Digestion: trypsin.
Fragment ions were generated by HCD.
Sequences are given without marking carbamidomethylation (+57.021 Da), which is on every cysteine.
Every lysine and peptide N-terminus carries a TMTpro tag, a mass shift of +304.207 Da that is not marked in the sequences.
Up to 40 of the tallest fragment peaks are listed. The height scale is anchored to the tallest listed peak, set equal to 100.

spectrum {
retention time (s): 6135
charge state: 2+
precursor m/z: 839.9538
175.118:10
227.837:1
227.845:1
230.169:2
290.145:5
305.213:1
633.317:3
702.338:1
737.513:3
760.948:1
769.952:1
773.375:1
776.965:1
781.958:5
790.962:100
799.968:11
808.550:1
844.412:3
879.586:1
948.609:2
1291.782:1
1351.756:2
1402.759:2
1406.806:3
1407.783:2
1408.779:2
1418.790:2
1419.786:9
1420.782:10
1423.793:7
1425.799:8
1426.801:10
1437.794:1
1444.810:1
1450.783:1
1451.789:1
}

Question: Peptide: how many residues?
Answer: 9 residues long.

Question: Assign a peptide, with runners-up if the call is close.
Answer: KAAS[Phospho]LTEDR
ID confidence: very high, 98%

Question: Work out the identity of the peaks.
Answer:
mz,ion
175.118,y1
290.145,y2
633.317,y5
737.513,b1
808.550,b2
879.586,b3
702.338,y6-H3PO4
773.375,y7-H3PO4
844.412,y8-H3PO4
948.609,b4-H3PO4
1291.782,b7-H3PO4
1406.806,b8-H3PO4
790.962,prec-H3PO4^2+
305.213,intact tag

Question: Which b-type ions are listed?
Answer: b1, b2 and b3.

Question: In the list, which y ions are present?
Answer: y1, y2 and y5.